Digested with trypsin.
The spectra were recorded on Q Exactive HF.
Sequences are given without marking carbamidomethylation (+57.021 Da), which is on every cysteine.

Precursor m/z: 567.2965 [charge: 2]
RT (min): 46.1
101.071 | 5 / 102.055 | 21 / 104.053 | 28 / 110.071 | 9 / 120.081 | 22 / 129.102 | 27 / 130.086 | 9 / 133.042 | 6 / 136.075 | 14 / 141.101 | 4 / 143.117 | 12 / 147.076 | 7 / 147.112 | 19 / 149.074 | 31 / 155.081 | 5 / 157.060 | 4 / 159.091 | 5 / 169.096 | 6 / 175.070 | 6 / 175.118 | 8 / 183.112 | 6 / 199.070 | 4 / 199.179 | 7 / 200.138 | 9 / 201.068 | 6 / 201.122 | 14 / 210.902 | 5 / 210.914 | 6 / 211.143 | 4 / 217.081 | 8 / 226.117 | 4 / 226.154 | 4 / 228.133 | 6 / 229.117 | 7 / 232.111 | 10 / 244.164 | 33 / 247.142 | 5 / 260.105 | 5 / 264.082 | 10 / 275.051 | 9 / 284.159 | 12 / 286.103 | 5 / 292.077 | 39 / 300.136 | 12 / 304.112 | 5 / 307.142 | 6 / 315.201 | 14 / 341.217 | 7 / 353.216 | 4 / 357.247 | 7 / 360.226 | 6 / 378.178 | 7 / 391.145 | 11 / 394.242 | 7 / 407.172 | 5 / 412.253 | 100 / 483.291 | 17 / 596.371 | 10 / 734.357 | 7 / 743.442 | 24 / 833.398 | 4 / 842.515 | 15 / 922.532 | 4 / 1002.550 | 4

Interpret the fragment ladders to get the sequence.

Precursor record: m/z 567.2965 | charge 2+ | neutral mass 1132.578 Da.

Take water plus a proton (19.018) as the start and read the y series from the C-terminus:
y1 147.112: +128.094 = K
y3 315.201: +168.089 = tentatively A + P, order unknown
y4 412.253: +97.052 = P
y5 483.291: +71.038 = A
y6 596.371: +113.080 = L/I
y7 743.442: +147.071 = F
y8 842.515: +99.073 = V
What is left from the last y ion to MH+: 291.07 = tentatively C(+57.02) + M, order unknown

b series, reading in from the N-terminus, initial value a proton (1.007):
b2 292.077: +291.070 = tentatively C(+57.02) + M, order unknown
b3 391.145: +99.068 = V

Result: [291.070 Da]VFLAP[168.089 Da]K, incomplete where a mass is shown. Any L could be I.

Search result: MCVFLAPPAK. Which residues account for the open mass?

291.070: MC(+57.02), 291.071 by calculation
168.089: PA, 168.090 by calculation
Its calculated mass is 1132.577 Da, and the precursor gives 1132.578.

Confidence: secure
Identified fragments: 104.053 = Imm-M; 120.081 = Imm-F; 129.102 = y1-18; 130.086 = y1-17; 133.042 = Imm-C(cam); 141.101 = int(AP-28); 147.112 = y1; 169.096 = int(AP); 200.138 = y2-18; 201.122 = y2-17; 232.111 = int(CV-28); 247.142 = int(VF); 260.105 = int(CV); 264.082 = a2; 292.077 = b2; 315.201 = y3; 360.226 = int(VFL); 391.145 = b3; 394.242 = y4-18; 407.172 = int(CVF); 412.253 = y4; 483.291 = y5; 596.371 = y6; 743.442 = y7; 842.515 = y8